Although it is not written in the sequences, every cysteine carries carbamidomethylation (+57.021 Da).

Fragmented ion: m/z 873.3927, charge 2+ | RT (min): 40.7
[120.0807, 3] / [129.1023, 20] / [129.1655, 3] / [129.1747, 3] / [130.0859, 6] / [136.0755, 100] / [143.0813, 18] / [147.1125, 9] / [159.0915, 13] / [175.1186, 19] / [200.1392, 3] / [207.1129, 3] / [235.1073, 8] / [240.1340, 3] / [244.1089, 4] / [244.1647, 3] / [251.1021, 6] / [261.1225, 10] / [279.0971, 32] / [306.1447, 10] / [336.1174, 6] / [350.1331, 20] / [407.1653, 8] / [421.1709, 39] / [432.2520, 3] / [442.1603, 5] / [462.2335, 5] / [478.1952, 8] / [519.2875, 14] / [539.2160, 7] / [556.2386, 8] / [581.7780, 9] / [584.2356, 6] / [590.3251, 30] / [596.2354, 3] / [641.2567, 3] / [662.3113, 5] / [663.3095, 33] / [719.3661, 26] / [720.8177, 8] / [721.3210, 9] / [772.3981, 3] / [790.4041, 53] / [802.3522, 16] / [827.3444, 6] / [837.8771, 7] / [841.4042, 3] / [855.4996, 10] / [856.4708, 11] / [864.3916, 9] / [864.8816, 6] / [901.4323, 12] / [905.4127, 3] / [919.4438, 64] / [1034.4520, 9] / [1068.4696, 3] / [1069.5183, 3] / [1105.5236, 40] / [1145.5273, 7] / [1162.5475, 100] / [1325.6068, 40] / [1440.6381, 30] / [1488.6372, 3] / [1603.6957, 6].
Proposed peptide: AAYDYGWEAEASREK [99%]
Formula: C77H108N20O27; Share of listed intensity explained: 86%; Neutral mass: 1744.771 Da; Order not fixed by the main ion series: R13-E14
Interpreted peaks:
147.1125 → y1 +K
432.2520 → y3 +RE
519.2875 → y4 +S
590.3251 → y5 +A
719.3661 → y6 +E
790.4041 → y7 +A
919.4438 → y8 +E
1105.5236 → y9 +W
1162.5475 → y10 +G
581.7780 → y10++
1325.6068 → y11 +Y
663.3095 → y11++
1440.6381 → y12 +D
720.8177 → y12++
1603.6957 → y13 +Y
802.3522 → y13++
837.8771 → y14++ +A
143.0813 → b2 +AA
306.1447 → b3 +Y
421.1709 → b4 +D
584.2356 → b5 +Y
641.2567 → b6 +G
129.1023 → y1-H2O
130.0859 → y1-NH3
772.3981 → y7-H2O
901.4323 → y8-H2O
1145.5273 → y10-NH3
556.2386 → a5
864.3916 → p-H2O++
864.8816 → p-NH3++
207.1129 → int. AY-CO
235.1073 → int. AY
244.1089 → int. GW
251.1021 → int. YD-CO
279.0971 → int. YD
336.1174 → int. DYG
350.1331 → int. AYD
442.1603 → int. YDY
136.0755 → imm. Y
159.0915 → imm. W
721.3210 → y12++ 13C

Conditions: The sample originates from Moorella thermoacetica ATCC 39073. Spores lysed by bead beating, proteins given a short SDS-PAGE migration and in-gel trypsin digestion; nanoLC C18 75-min gradient on a Q Exactive Plus, data-dependent HCD, label-free spectral counting. Conditions of this sample: strain: ATCC 39073; material: spores; treatment: sporulation at 55 °C; medium: meat liver agar; extract: total spore protein extract. Digestion: trypsin. MS instrument: Exactive Plus | fragmentation: HCD.